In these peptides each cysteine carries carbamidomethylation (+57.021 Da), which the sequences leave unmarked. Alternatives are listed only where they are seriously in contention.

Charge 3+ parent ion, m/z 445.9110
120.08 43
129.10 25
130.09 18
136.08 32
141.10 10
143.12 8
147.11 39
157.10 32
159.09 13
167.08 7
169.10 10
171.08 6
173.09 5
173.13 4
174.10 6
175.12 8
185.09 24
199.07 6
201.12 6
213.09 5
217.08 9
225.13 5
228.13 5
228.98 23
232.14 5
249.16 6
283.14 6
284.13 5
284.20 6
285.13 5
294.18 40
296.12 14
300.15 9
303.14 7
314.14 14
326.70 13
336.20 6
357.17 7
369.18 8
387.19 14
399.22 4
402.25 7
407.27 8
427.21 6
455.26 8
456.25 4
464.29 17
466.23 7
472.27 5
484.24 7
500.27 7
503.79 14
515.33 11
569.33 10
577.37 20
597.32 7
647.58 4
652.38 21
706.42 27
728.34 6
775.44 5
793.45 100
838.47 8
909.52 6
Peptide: ESIPAWHIQVR (0.99)
Calculated monoisotopic mass: 1334.7095 Da; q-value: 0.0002; Precursor neutral mass: 1334.711 Da
Peak identities: {"159.09": "Imm-W", "175.12": "y1", "199.07": "b2-H2O", "217.08": "b2", "326.70": "y5(2+)", "336.20": "y8(3+)", "402.25": "y3", "427.21": "b4", "455.26": "y7(2+)", "503.79": "y8(2+)", "515.33": "y4", "652.38": "y5", "838.47": "y6", "909.52": "y7"}

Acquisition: The sample: organism: Metallosphaera javensis; material: whole cells; treatment: none (host monoculture). Protein digestion was performed with trypsin. Mass spectrometer Orbitrap Exploris 480, fragmentation HCD.